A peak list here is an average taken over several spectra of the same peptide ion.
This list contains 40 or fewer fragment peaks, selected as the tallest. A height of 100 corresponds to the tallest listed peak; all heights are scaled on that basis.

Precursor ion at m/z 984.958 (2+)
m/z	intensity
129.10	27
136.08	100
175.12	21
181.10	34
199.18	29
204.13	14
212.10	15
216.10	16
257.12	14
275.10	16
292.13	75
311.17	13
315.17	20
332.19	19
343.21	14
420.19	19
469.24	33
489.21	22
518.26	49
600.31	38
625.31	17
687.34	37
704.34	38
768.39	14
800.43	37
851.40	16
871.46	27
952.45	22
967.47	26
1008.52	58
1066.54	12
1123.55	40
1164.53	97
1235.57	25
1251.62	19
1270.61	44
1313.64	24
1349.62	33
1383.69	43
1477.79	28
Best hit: YQQSINAPDTFWGEQGK (confidence 0.99)
Elemental formula: C88H125N23O29 | Theoretical neutral mass: 1967.9014 Da | Residues the ladder does not order: Y1-Q2, S4-I5, P8-D9, G13-E14, G16-K17
Peak identities: y(2) 204.13, y(3) 332.19, y(5) 518.26, y(6) 704.34, y(7) 851.40, y(8) 952.45, y(10) 1164.53, y(11) 1235.57, y(12) 1349.62, b(2) 292.13, b(3) 420.19, y(1)-H2O 129.10, y(3)-NH3 315.17, b(2)-NH3 275.10, b(4)-H2O 489.21, internal QS 216.10, internal QQ 257.12, immonium Y 136.08

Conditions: The sample under study is from Escherichia coli. Dissociation method: HCD.